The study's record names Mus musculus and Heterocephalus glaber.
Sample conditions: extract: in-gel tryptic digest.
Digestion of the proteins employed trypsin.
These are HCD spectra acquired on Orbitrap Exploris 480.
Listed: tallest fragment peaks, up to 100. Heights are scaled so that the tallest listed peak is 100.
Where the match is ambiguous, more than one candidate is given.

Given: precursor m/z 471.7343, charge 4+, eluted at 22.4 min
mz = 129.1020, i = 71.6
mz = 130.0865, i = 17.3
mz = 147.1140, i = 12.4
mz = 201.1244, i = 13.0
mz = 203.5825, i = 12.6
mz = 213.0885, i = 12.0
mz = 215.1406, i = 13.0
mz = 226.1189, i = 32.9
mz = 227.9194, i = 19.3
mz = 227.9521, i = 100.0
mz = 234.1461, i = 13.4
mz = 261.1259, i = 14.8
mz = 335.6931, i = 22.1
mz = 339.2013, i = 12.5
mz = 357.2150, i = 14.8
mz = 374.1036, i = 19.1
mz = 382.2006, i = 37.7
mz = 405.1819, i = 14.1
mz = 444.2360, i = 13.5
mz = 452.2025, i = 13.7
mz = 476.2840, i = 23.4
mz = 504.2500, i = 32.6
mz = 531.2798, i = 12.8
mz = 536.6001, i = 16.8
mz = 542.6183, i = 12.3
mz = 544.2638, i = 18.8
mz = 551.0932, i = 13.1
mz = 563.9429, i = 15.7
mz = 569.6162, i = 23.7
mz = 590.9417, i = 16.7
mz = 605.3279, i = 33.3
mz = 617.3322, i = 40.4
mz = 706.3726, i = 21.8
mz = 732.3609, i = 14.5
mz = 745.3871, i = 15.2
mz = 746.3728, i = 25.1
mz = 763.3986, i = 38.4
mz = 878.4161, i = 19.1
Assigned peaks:
129.1020  y1-H2O+
617.3322  b5+
763.3986  y7+
382.2006  y7++
605.3279  y5+
504.2500  internal DKLM[+15.9949]
746.3728  y7-NH3+
476.2840  y4+
706.3726  y6+
878.4161  y8+
130.0865  y1-NH3+
590.9417  y15+++
745.3871  y7-H2O+
261.1259  internal LM[+15.9949]
357.2150  b3+
234.1461  y2+
201.1244  a2+
339.2013  b3-H2O+
147.1140  y1+
Proposed peptides:
  IDKLM[+15.9949]IEM[+15.9949]DGTENKSK [0.99]
Modifications: oxidation on M5 and oxidation on M8; Precursor mass error: +3.4 ppm; Backbone bonds with an ion: 10 of 15; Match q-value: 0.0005; Neutral mass: 1882.908 Da; Residues whose order the peaks leave open: D2-K3, L4-M5, I6-M8, N13-K14